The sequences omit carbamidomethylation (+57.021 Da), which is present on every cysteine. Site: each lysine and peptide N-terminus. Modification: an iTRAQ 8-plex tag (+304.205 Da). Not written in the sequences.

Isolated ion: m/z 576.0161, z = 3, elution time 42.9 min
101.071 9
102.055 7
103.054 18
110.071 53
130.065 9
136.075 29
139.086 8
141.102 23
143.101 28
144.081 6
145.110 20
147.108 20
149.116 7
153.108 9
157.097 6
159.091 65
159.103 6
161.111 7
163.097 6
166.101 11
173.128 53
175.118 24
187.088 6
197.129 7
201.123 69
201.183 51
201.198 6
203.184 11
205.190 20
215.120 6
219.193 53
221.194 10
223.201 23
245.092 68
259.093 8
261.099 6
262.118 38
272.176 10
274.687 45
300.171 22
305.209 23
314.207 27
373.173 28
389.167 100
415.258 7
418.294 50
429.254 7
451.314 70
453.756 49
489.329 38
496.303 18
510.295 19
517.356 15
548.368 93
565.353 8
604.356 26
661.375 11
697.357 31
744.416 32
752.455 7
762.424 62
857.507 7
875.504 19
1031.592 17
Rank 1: LAN(deam)GTIVGFPK - 0.99
Modified residues: deamidation on N3 | Chemical formula: C66[13C]14H132N18[15N]2O21 | Error: -1.2 ppm | Share of listed intensity explained: 32% | Bond coverage: 10 of 10 | Protein: Glutamate dehydrogenase 1, mitochondrial (GDH1a, A0A8K1DXJ1) | Neutral mass: 1725.026 Da
Labelled peaks: 274.687 -> y2++, 305.209 -> intact tag, 314.207 -> int. TIV, 418.294 -> b1+, 451.314 -> y1+, 489.329 -> b2+, 548.368 -> y2+, 604.356 -> b3+, 661.375 -> b4+, 744.416 -> b5-H2O+, 752.455 -> y4+, 762.424 -> b5+, 857.507 -> b6-H2O+, 875.504 -> b6+, 1031.592 -> b8+

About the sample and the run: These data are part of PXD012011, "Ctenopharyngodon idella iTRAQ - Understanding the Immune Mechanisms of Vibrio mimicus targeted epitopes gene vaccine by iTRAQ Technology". Taxonomy: Ctenopharyngodon idella. The protein sample was treated with trypsin for digestion. The mass spectrometer was Q Exactive.